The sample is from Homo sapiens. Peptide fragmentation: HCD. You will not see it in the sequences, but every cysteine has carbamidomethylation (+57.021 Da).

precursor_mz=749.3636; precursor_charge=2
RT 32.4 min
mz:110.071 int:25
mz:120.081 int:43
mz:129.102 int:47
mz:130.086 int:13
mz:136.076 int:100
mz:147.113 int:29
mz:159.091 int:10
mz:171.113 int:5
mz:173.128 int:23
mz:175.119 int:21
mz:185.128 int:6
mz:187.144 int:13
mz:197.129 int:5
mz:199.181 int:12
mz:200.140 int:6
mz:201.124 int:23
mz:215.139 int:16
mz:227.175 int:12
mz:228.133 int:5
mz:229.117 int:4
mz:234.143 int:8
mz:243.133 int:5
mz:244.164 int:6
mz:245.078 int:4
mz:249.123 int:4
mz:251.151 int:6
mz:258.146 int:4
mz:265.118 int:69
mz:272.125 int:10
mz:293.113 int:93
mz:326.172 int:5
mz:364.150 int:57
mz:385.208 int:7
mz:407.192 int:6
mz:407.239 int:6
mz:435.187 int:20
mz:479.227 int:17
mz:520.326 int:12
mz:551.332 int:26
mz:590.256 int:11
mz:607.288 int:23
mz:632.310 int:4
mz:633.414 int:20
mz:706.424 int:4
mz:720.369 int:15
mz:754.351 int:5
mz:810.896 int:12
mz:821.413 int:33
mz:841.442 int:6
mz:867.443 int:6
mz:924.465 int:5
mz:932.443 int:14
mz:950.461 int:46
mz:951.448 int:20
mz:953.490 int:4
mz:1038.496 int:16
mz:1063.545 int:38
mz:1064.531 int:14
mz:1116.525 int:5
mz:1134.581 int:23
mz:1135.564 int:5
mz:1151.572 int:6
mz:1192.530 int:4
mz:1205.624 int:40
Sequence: YEAALETIQNMSK (near certain, 99%)
Molecular formula: C64H104N16O23S; Theoretical neutral mass: 1496.7181 Da; Precursor mass error: -3.6 ppm; Matched intensity: 66%; Bond coverage: 10 of 12; From protein: 26S proteasome non-ATPase regulatory subunit 11 (PSMD11, O00231); Residues the ladder does not order: Y1-E2, N10-M11
Explained peaks: 129.102 y(1)-H2O | 130.086 y(1)-NH3 | 136.076 Y immonium | 147.113 y(1) | 185.128 int. AL | 187.144 int. TI-CO | 197.129 int. TI-H2O | 215.139 int. TI | 234.143 y(2) | 243.133 int. LE | 265.118 a(2) | 272.125 int. EAA | 293.113 b(2) | 364.150 b(3) | 385.208 int. EAAL | 407.192 a(4) | 435.187 b(4) | 479.227 y(4) | 590.256 y(5)-NH3 | 607.288 y(5) | 720.369 y(6) | 821.413 y(7) | 932.443 y(8)-H2O | 950.461 y(8) | 1063.545 y(9) | 1116.525 b(10)-NH3 | 1134.581 y(10) | 1205.624 y(11)